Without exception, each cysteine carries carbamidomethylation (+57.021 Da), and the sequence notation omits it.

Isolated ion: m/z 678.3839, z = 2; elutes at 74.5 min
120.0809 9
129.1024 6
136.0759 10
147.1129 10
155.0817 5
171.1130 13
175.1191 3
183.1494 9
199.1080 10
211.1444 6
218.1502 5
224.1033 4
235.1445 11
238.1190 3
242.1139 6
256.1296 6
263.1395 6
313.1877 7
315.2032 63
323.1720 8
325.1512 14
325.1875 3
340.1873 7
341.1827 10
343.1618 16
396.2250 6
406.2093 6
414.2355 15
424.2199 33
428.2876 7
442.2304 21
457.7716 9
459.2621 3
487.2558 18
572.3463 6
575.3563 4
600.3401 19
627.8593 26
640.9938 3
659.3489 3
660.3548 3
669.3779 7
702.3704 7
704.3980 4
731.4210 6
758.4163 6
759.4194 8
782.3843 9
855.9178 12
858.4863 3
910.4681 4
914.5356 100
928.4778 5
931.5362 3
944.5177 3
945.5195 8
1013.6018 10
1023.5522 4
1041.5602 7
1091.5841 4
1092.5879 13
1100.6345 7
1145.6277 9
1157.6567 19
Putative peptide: TPGSVPLEFIPAK
Probability correct: 0.99
Molecular formula: C64H102N14O18
Calculated mass: 1354.7497 Da
Intensity explained: 75%
Backbone bonds with an ion: 11 of 12
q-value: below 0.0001
Order taken from the database: P6-L7
Marked peaks: 120.0809 (Imm-F), 129.1024 (y(1)-H2O), 147.1129 (y(1)), 155.0817 (int(PG)), 171.1130 (a(2)), 183.1494 (int(PL-CO)), 199.1080 (b(2)), 211.1444 (int(PL)), 218.1502 (y(2)), 224.1033 (int(PGS-H2O)), 238.1190 (b(3)-H2O), 242.1139 (int(PGS)), 256.1296 (b(3)), 315.2032 (y(3)), 325.1512 (b(4)-H2O), 340.1873 (int(PLE)), 341.1827 (int(PGSV)), 343.1618 (b(4)), 414.2355 (a(5)), 424.2199 (b(5)-H2O), 428.2876 (y(4)), 442.2304 (b(5)), 457.7716 (y(8) 2+), 487.2558 (int(PLEF)), 575.3563 (y(5)), 600.3401 (int(PLEFI)), 627.8593 (y(12) 2+), 669.3779 (p-H2O 2+), 704.3980 (y(6)), 910.4681 (b(9)-H2O), 914.5356 (y(8)), 928.4778 (b(9)), 1013.6018 (y(9)), 1023.5522 (b(10)-H2O), 1041.5602 (b(10)), 1100.6345 (y(10)), 1157.6567 (y(11))
Probably mixed in: YVFSVVENLQR/2 at m/z 677.36, with 175.1191 (y(1)), 263.1395 (b(2)), 659.3489 (y(5)), 758.4163 (y(6)), 944.5177 (y(8)), 1091.5841 (y(9))

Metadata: Organism(s): Cricetulus griseus. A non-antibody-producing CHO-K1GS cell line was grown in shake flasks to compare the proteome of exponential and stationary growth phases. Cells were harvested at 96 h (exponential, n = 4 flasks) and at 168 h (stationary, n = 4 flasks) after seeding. Conditions of this sample: strain: CHO-K1GS (non-antibody producing); material: cell pellet; medium: CD FortiCHO with 4 mM L-glutamine; treatment: cycloheximide before harvest; dose: 100 µg/ml for 5 min; time: 96 h (exponential phase). Peptides were generated by digestion with trypsin. Fragment spectra were generated by HCD and measured on Orbitrap Eclipse.